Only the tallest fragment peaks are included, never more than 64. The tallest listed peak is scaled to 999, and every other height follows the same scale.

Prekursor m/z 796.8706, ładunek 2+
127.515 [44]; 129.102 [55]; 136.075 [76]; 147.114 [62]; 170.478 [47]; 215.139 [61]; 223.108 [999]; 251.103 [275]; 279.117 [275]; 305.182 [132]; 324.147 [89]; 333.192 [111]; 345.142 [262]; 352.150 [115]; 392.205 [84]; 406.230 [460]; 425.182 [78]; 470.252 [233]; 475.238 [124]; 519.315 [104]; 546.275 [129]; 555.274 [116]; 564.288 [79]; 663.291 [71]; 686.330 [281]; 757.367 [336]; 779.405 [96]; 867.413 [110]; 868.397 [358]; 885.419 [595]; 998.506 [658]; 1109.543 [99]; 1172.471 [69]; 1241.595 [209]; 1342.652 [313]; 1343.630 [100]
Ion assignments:
- y(1)+ +K, 147.11
- y(2)+ +W, 333.19
- y(3)+ +H, 470.25
- y(5)+ +SE, 686.33
- y(6)+ +A, 757.37
- y(7)+ +Q, 885.42
- y(8)+ +L, 998.51
- y(10)+ +DQ, 1241.60
- y(11)+ +T, 1342.65
- b(2)+ +SY, 251.10
- b(3)+ +T, 352.15
- y(1)-H2O+, 129.10
- y(7)-H2O+, 867.41
- y(7)-NH3+, 868.40
- y(9)-NH3+, 1109.54
- y(9)-NH3++, 555.27
- a(2)+, 223.11
- internal-HW, 324.15
- internal-TDQ, 345.14
- internal-ASEH, 425.18
- imm. Y, 136.08
Proposed peptides:
- SYTDQLQASEHWK, probability 99%
Elemental formula: C70H101N19O24; Monoisotopic mass: 1591.7267 Da; Intensity explained: 74%; Bond coverage: 9 of 12; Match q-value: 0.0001; Residues the ladder does not order: S1-Y2, D4-Q5, S9-E10

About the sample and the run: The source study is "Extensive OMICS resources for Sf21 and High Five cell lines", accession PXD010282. Organisms in this study: Spodoptera frugiperda and Trichoplusia ni. Experimental condition: strain: High Five; material: cells; extract: tryptic peptides, high pH reversed-phase prefractionated; method: MaxQuant Andromeda peak list, HCD FTMS. The proteins underwent trypsin digestion. These are deconvoluted peaks, so an ion of higher charge, the precursor included, can appear at its 1+ m/z.